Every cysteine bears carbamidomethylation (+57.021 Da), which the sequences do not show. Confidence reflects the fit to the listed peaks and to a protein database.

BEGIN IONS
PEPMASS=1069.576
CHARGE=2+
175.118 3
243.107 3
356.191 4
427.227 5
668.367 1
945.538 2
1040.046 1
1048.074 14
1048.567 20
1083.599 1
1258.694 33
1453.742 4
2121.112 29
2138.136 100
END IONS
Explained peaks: {"175.118": "y1", "243.107": "b2", "356.191": "b3", "427.227": "b4", "668.367": "b6", "1083.599": "y10-NH3", "1258.694": "y12", "1453.742": "y14-NH3", "2138.136": "prec"}
Best match: (carb)-AQLAQLPDSAPGPPPRPQVR (0.40)
Measured neutral mass: 2137.137 Da

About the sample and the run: Taxon: Homo sapiens. Sample conditions: strain: peripheral blood mononuclear cells; material: whole cell lysate; extract: affinity pull-down on immobilised UNC0965 (biotinylated UNC0638). Proteins were subjected to digestion with trypsin. Acquisition was done on Q Exactive. The peak lists were processed by MaxQuant, which moves fragments of known charge to their 1+ m/z.